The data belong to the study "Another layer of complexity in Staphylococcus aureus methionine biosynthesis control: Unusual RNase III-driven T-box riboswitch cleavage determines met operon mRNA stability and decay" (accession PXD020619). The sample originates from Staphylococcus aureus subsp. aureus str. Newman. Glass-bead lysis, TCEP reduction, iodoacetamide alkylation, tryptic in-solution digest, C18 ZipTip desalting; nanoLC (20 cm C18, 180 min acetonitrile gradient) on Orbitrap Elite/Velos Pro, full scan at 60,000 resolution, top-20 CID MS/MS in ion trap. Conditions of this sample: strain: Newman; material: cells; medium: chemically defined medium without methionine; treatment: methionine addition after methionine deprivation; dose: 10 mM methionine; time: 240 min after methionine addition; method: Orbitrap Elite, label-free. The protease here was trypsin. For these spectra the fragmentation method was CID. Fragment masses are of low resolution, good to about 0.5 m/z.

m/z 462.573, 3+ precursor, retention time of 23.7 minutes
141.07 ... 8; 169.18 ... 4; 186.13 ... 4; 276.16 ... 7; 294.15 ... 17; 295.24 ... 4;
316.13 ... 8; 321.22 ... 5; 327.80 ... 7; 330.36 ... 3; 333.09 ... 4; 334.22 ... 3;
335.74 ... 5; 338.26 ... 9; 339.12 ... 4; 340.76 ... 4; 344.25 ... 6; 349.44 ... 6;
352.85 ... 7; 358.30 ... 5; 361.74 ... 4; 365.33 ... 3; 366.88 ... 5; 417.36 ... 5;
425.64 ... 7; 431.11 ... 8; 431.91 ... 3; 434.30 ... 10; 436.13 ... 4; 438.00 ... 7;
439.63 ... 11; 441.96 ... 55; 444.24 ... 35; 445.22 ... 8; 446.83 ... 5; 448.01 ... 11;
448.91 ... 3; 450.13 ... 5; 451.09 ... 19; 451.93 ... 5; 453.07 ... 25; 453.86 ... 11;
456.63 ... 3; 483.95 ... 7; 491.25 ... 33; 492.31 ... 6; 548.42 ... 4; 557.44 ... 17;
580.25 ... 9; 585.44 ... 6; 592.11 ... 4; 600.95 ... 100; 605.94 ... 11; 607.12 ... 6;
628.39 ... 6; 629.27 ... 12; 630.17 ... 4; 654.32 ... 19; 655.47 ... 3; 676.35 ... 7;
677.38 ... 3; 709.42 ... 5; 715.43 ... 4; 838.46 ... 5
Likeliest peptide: K[Carbamidomethyl]SFKEEEIYR (0.45) / [Carbamidomethyl]-KSFKEEEIYR (0.40)
Same sequence; the site is what is uncertain.
Source protein: Glucose-6-phosphate 1-dehydrogenase (zwf, A0A0H3KGM7)
Taxon: Staphylococcus aureus
Neutral mass: 1384.697 Da
Explained peaks for the leading candidate: 338.26 y2; 451.09 y3; 580.25 y4; 709.42 y5; 838.46 y6; 557.44 y8++; 600.95 y9++; 434.30 y3-NH3; 451.93 y3 isotope